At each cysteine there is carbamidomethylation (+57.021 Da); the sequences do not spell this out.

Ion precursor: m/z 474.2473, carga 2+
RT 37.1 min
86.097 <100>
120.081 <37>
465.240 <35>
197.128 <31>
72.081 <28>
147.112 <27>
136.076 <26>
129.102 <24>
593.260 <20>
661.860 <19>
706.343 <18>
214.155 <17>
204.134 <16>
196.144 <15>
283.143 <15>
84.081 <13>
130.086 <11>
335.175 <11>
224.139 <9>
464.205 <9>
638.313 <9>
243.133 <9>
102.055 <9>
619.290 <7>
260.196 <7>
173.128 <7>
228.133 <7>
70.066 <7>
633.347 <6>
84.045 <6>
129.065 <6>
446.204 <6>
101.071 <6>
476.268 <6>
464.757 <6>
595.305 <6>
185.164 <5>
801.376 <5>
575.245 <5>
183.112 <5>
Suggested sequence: QILEEMGK
Probability correct: 0.99
Modified residues: none | Molecular formula: C40H70N10O14S | Calculated mass: 946.4794 Da | Mass error: +0.7 ppm | Cleavages seen: 5 of 7 | Observed mass: 946.480 Da | Residues whose order the peaks leave open: Q1-I2
Peak identities:
147.112 → y(1)
204.134 → y(2)
335.175 → y(3)
593.260 → y(5)
706.343 → y(6)
801.376 → b(7)
129.102 → y(1)-H2O
130.086 → y(1)-NH3
446.204 → y(4)-H2O
575.245 → y(5)-H2O
224.139 → b(2)-H2O
595.305 → b(5)-H2O
101.071 → a(1)
214.155 → a(2)
465.240 → precursor-H2O²⁺
243.133 → int. LE
84.045 → imm. E-H2O
84.081 → imm. K-NH3
86.097 → imm. L/I
102.055 → imm. E

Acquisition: The sample comes from Nasonia vitripennis. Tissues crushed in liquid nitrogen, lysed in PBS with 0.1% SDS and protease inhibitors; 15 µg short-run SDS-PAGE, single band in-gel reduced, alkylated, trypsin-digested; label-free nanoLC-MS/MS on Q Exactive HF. Proteins were digested with trypsin. Source instrument: Q Exactive HF.